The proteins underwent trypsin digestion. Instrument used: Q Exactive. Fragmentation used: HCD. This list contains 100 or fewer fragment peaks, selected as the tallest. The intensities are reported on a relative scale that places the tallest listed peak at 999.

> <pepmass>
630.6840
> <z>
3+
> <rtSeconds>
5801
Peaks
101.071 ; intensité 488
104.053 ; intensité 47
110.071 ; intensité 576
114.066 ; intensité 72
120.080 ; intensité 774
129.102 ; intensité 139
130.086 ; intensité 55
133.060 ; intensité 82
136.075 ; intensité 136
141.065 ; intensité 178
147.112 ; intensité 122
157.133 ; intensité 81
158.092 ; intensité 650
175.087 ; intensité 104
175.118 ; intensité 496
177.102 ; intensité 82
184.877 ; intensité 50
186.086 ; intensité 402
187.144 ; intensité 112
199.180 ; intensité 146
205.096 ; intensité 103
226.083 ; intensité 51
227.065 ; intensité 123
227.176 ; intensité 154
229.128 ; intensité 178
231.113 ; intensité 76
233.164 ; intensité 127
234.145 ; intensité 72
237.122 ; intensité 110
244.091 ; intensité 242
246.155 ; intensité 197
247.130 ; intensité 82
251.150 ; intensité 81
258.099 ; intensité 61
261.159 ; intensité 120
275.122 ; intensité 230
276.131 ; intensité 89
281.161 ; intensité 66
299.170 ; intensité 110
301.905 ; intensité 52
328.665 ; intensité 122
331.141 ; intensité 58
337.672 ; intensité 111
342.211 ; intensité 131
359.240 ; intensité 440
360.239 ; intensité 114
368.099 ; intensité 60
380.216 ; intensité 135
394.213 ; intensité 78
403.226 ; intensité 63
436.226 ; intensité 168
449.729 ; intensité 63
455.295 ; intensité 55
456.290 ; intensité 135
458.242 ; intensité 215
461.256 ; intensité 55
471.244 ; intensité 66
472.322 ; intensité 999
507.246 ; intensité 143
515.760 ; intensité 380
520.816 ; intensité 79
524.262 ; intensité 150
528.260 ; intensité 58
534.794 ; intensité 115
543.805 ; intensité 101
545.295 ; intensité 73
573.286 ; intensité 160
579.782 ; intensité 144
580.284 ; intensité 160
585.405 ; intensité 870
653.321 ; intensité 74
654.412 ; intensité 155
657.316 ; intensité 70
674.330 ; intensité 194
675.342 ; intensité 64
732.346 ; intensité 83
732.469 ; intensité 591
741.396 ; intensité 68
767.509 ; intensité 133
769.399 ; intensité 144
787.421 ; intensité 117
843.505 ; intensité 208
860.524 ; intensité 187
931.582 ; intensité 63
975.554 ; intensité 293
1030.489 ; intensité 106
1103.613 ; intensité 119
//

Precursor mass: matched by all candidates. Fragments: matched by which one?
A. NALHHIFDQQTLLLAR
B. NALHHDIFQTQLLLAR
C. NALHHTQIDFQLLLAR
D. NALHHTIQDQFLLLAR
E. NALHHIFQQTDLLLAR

D = NALHHTIQDQFLLLAR. Match counts for b and y ions: 10 for A, 10 for B, 17 for C, 22 for D and 10 for E.

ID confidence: confident, 99%
Ion assignments: 175.118 y(1)+ | 246.155 y(2)+ | 359.240 y(3)+ | 472.322 y(4)+ | 585.405 y(5)+ | 732.469 y(6)+ | 860.524 y(7)+ | 975.554 y(8)+ | 1103.613 y(9)+ | 186.086 b(2)+ | 299.170 b(3)+ | 436.226 b(4)+ | 573.286 b(5)+ | 674.330 b(6)+ | 337.672 b(6)++ | 787.421 b(7)+ | 394.213 b(7)++ | 458.242 b(8)++ | 1030.489 b(9)+ | 515.760 b(9)++ | 579.782 b(10)++ | 653.321 b(11)++ | 229.128 y(2)-NH3+ | 342.211 y(3)-NH3+ | 455.295 y(4)-NH3+ | 843.505 y(7)-NH3+ | 543.805 y(9)-NH3++ | 281.161 b(3)-H2O+ | 657.316 b(6)-NH3+ | 328.665 b(6)-H2O++ | 769.399 b(7)-H2O+ | 449.729 b(8)-NH3++ | 507.246 b(9)-NH3++ | 158.092 a(2)+ | 545.295 a(5)+ | 199.180 int LL-CO | 227.176 int LL | 233.164 int FL-CO | 244.091 int QD | 247.130 int HH-CO | 251.150 int LH | 261.159 int FL | 275.122 int HH | 276.131 int QF | 101.071 immonium Q | 110.071 immonium H | 120.080 immonium F | 580.284 b(10)++ M+1